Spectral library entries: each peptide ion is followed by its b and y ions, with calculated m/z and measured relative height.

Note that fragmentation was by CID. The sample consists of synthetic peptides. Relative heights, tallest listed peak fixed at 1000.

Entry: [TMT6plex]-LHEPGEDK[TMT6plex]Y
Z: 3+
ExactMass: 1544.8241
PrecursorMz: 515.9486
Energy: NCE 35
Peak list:
    182.0812=30 y1
    240.6602=20 b2 2+
    305.1815=90 b3 2+
    343.2543=40 b1
    353.7079=90 b4 2+
    382.2186=80 b5 2+
    446.7399=220 b6 2+
    469.2451=1000 y6 2+
    480.3132=220 b2
    504.2534=200 b7 2+
    533.7664=10 y7 2+
    539.3391=120 y2
    602.2958=20 y8 2+
    609.3558=510 b3
    654.3660=130 y3
    682.8824=40 b8 2+
    783.4086=30 y4
    840.4301=50 y5
    937.4828=40 y6

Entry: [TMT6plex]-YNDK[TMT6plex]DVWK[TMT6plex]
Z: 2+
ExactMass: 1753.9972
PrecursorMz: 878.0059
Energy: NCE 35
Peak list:
    376.2757=230 y1
    393.2336=50 b1
    490.2843=10 b4 2+
    507.2765=70 b2
    547.7978=200 b5 2+
    562.3550=230 y2
    567.3578=570 y5 2+
    597.3320=50 b6 2+
    622.3034=640 b3
    624.8713=40 y6 2+
    661.4235=920 y3
    681.8927=100 y7 2+
    690.3716=50 b7 2+
    776.4504=110 y4
    979.5613=110 b4
    1094.5883=1000 b5
    1133.7083=560 y5
    1193.6566=170 b6
    1248.7352=40 y6
    1362.7782=80 y7
    1379.7360=130 b7

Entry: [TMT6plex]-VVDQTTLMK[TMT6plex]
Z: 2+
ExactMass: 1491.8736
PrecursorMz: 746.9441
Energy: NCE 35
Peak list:
    329.2386=390 b1
    376.2757=290 y1
    428.3070=140 b2
    507.3162=180 y2
    543.3340=1000 b3
    620.4003=120 y3
    671.3926=140 b4
    721.4479=160 y4
    772.4402=80 b5
    822.4957=190 y5
    873.4879=110 b6
    950.5542=710 y6
    986.5720=130 b7
    1065.5812=270 y7
    1117.6124=170 b8
    1164.6495=400 y8

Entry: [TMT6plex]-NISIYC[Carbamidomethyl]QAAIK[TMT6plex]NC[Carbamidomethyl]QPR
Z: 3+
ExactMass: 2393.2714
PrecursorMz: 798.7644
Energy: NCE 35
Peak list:
    272.1717=103 y2
    344.2131=333 b1
    400.2303=51 y3
    457.2972=256 b2
    516.2845=154 y6 2+
    544.3292=308 b3
    560.2609=103 y4
    572.8265=103 y7 2+
    608.3451=256 y8 2+
    643.8636=154 y9 2+
    657.4133=667 b4
    674.3039=282 y5
    707.8929=154 y10 2+
    787.9083=256 y11 2+
    820.4766=359 b5
    860.9946=359 b11 2+
    869.4399=282 y12 2+
    918.0161=103 b12 2+
    925.9820=205 y13 2+
    969.4980=1000 y14 2+
    980.5073=154 b6
    998.0314=128 b13 2+
    1026.0400=590 y15 2+
    1031.5618=410 y6
    1062.0608=564 b14 2+
    1108.5658=128 b7
    1110.5872=487 b15 2+
    1144.6459=205 y7
    1179.6029=103 b8
    1215.6830=205 y8
    1250.6400=128 b9
    1286.7201=103 y9
    1363.7241=103 b10
    1414.7787=51 y10
    1574.8093=51 y11
    1737.8726=26 y12

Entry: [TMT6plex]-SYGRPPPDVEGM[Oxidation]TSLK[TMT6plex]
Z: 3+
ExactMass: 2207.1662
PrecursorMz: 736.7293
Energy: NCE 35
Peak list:
    376.2757=38 y1
    550.2903=1000 b8 2+
    576.3918=38 y3
    664.3458=115 b10 2+
    677.4395=38 y4
    693.3881=77 b4
    709.8735=154 y11 2+
    758.4000=38 y12 2+
    1109.6074=192 y8

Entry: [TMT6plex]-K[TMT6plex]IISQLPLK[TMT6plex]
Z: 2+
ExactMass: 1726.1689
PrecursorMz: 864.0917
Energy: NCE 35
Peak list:
    376.2757=380 y1
    450.8178=20 b4 2+
    489.3598=30 y2
    514.8470=90 b5 2+
    571.3891=140 b6 2+
    586.4125=1000 y3
    587.4281=560 b1
    619.9155=20 b7 2+
    676.4575=50 b8 2+
    699.4966=260 y4
    700.5121=310 b2
    813.5963=280 b3
    827.5552=70 y5
    900.6282=100 b4
    914.5872=290 y6
    1027.6713=270 y7
    1028.6869=530 b5
    1140.7554=330 y8
    1141.7709=880 b6
    1238.8236=20 b7
    1351.9077=180 b8

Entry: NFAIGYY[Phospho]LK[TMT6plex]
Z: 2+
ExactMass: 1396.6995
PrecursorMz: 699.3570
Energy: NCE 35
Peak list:
    262.1186=140 b2
    333.1557=400 b3
    376.2757=380 y1
    446.2398=150 b4
    448.2300=20 y4 2+
    476.7408=70 y5 2+
    489.3598=190 y2
    503.2613=40 b5
    533.2828=210 y6 2+
    568.8013=190 y7 2+
    642.3356=70 y8 2+
    666.3246=110 b6
    732.3895=240 y3
    895.4528=180 y4
    909.3542=100 b7
    952.4742=1000 y5
    1022.4383=100 b8
    1065.5583=180 y6
    1136.5955=40 y7

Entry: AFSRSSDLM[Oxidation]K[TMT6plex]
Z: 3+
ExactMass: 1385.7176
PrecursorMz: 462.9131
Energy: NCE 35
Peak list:
    219.1128=70 b2
    231.6266=10 b4 2+
    262.1592=220 y2 2+
    306.1448=20 b3
    318.6586=260 b6 2+
    376.2757=530 y1
    419.7307=140 y5 2+
    432.7141=210 b8 2+
    506.2318=190 b9 2+
    523.3112=310 y2
    541.2973=50 y7 2+
    549.2780=40 b5
    584.8133=1000 y8 2+
    636.3952=40 y3
    658.3475=50 y9 2+
    751.4221=150 y4
    864.4210=100 b8

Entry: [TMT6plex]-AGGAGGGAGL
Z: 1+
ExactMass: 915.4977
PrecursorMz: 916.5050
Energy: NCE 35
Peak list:
    301.2073=20 b1
    358.2288=130 b2
    415.2502=280 b3
    431.2249=20 y6
    486.2874=310 b4
    502.2620=20 y7
    543.3088=290 b5
    559.2834=40 y8
    600.3303=580 b6
    616.3049=30 y9
    657.3517=420 b7
    728.3889=1000 b8
    785.4103=780 b9

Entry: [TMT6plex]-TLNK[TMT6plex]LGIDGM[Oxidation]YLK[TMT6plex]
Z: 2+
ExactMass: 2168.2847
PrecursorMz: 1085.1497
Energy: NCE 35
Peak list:
    376.2757=83 y1
    856.4800=417 y5
    915.6028=83 b4
    1028.6869=250 b5
    1198.7924=83 b7
    1313.8193=1000 b8

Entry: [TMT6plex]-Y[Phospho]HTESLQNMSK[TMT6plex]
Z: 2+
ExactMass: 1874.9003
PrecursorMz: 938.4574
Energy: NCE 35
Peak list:
    376.2757=330 y1
    463.3078=430 y2
    464.1942=70 b5 2+
    473.1999=440 b1
    583.3079=30 y8 2+
    584.7655=30 b7 2+
    594.3483=330 y3
    610.2588=300 b2
    633.8317=20 y9 2+
    641.7870=50 b8 2+
    702.3611=120 y10 2+
    707.3072=50 b9 2+
    708.3912=680 y4
    711.3065=60 b3
    750.8232=50 b10 2+
    836.4498=580 y5
    840.3491=880 b4
    927.3811=20 b5
    949.5338=340 y6
    1036.5658=1000 y7
    1040.4651=110 b6
    1165.6084=460 y8
    1168.5237=460 b7
    1266.6561=500 y9
    1282.5667=280 b8
    1403.7151=530 y10
    1413.6072=270 b9
    1500.6392=60 b10

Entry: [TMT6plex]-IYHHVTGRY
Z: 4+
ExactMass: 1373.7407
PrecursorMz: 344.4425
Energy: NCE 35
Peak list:
    182.0812=90 y1
    198.1055=20 y3 2+
    244.7978=30 y6 3+
    248.6293=210 y4 2+
    260.8167=170 b4 3+
    290.4841=70 y7 3+
    293.8395=40 b5 3+
    298.1635=200 y5 2+
    322.1919=190 b3 2+
    327.5220=860 b6 3+
    338.1823=410 y2
    343.2543=100 b1
    344.8385=10 y8 3+
    366.6930=290 y6 2+
    390.7213=1000 b4 2+
    395.2037=780 y3
    398.5629=330 b8 3+
    435.2225=620 y7 2+
    440.2556=270 b5 2+
    490.7794=20 b6 2+
    496.2514=500 y4
    506.3176=280 b2
    516.7542=80 y8 2+
    519.2901=10 b7 2+
    595.3198=50 y5
    643.3765=390 b3
    732.3787=10 y6

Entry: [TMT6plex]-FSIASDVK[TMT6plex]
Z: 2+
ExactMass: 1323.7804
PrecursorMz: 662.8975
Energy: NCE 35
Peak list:
    376.2757=160 y1
    377.2386=170 b1
    464.2707=200 b2
    474.7818=10 y7 2+
    475.3441=1000 y2
    577.3547=200 b3
    590.3711=60 y3
    648.3918=190 b4
    677.4031=160 y4
    735.4238=60 b5
    748.4402=300 y5
    850.4508=850 b6
    861.5243=100 y6
    948.5563=260 y7
    949.5192=200 b7